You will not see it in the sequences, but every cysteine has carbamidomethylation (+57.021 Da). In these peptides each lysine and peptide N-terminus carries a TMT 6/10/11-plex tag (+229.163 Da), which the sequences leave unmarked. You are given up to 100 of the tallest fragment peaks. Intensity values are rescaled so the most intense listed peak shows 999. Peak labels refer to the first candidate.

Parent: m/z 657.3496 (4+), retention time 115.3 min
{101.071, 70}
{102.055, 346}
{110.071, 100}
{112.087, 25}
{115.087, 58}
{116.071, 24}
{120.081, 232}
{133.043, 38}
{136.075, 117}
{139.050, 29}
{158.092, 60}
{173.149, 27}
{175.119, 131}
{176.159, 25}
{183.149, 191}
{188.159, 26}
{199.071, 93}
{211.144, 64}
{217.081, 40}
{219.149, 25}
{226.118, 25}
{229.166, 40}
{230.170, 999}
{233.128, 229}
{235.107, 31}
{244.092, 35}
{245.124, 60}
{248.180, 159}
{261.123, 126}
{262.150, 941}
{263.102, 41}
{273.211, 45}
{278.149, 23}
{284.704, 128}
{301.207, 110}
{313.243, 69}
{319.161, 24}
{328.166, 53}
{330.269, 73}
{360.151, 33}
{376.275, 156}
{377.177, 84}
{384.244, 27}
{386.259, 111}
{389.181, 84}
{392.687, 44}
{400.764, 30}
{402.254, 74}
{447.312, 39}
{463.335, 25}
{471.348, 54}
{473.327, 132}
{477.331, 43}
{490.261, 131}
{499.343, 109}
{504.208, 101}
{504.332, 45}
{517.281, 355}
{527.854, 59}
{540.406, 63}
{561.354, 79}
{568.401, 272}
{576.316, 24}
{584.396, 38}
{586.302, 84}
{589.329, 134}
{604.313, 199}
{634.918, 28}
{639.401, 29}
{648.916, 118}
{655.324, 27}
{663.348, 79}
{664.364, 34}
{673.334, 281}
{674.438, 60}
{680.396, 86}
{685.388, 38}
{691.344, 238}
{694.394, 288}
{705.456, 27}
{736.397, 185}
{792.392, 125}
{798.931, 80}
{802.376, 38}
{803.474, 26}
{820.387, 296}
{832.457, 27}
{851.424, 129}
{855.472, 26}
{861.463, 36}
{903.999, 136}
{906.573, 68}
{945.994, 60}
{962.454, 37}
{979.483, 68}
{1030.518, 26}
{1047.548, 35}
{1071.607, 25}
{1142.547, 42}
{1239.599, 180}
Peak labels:
ion	m/z
imm(Q)	101.071
imm(E)	102.055
imm(R-NH3)	112.087
imm(F)	120.081
imm(Y)	136.075
y1-NH3	158.092
y1	175.119
internal PL-CO	183.149
internal TD-H2O	199.071
internal PL	211.144
internal TD	217.081
intact tag	230.170
internal PY-CO	233.128
internal DF-CO	235.107
internal QD	244.092
y2-NH3	245.124
internal PY	261.123
y2	262.150
internal DF	263.102
a1	273.211
b1	301.207
y3-NH3	360.151
y3	377.177
b2-H2O	384.244
internal PYQ	389.181
b2	402.254
internal LK	471.348
y4	490.261
internal PYQD	504.208
b3	517.281
internal PLK	568.401
a4	576.316
b4-H2O	586.302
y5	589.329
b4	604.313
a5	663.348
b5-H2O	673.334
b9-H2O++	685.388
b5	691.344
b9++	694.394
y6	736.397
a6	792.392
y11++	798.931
b6-H2O	802.376
b6	820.387
y7	851.424
y12++	855.472
y13++	903.999
b13++	945.994
y8-NH3	962.454
y8	979.483
b8	1030.518
y9	1142.547
y10	1239.599
Possible identities:
* ATDSSEPLKPYQDFVIDSR [very high]
PTMs: only the fixed ones
Molecular formula: C111[13C]8H186N26[15N]2O38
Species: Mus musculus
Measured neutral mass: 2625.369 Da
Order not fixed by the main ion series: none

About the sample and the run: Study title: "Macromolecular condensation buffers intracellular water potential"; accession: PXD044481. In terms of species, the sample is from Mus musculus. enzyme=trypsin. Precursors were fragmented using HCD; instrument: Q Exactive.